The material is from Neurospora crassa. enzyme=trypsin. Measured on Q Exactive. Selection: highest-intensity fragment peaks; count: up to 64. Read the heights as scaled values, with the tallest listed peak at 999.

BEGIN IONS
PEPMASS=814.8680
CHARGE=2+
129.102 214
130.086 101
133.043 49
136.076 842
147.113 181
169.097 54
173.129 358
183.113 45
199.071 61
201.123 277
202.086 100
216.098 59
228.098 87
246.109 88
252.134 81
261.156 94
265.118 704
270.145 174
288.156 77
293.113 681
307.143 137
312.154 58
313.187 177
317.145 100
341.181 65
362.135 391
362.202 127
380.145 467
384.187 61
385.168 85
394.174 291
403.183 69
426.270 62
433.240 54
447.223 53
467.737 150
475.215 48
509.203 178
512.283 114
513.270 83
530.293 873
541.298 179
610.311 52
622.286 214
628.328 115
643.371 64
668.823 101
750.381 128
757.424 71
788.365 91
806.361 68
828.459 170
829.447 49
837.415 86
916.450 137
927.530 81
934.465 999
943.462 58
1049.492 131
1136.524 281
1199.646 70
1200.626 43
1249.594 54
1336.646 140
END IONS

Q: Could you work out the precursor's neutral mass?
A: 1627.721 Da, where the mass equals 2 times (m/z − 1.00728).

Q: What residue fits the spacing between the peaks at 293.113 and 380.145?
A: Spacing 87.032 -> serine (S), residue mass 87.032.

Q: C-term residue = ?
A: That is lysine (K).

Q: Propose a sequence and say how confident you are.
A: YESLSDPSKLDSC(cam)K, 0.90

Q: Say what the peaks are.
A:
934.465 y8
136.076 immonium Y
265.118 a2
293.113 b2
380.145 b3
362.135 b3-H2O
173.129 internal-SL-CO
394.174 y3
1136.524 y10
201.123 internal-SL
622.286 y5
129.102 y1-H2O
147.113 y1
541.298 internal-PSKLD
509.203 y4
313.187 internal-PSK
270.145 internal-SLS-H2O
467.737 y8 2+
1336.646 y12
916.450 y8-H2O
307.143 y2
1049.492 y9
750.381 y6
628.328 internal-PSKLDS
668.823 y12 2+
130.086 y1-NH3
837.415 y7
288.156 internal-SLS
403.183 internal-SLSD
806.361 precursor-NH3 2+
426.270 internal-PSKL
133.043 immonium C(cam)
475.215 b4-H2O
183.113 internal-SL-H2O